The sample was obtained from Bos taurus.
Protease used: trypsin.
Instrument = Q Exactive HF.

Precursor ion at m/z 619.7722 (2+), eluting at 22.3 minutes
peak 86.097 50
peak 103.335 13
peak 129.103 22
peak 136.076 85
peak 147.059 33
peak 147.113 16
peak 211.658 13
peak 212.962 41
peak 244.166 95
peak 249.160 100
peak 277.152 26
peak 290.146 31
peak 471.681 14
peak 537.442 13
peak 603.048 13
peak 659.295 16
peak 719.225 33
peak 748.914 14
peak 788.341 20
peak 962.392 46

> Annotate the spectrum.
147.113,y1 +K
244.166,y2 +P
659.295,y6
788.341,y7 +E
962.392,y8 +C[Propionamide]
277.152,b2 +LY
129.103,y1-H2O
249.160,a2
86.097,L/I immonium
136.076,Y immonium

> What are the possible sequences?
* LYC[Propionamide]ENADDPK [99%]

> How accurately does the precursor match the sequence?
The m/z should be 619.7715 in theory, so the error is +1.1 ppm.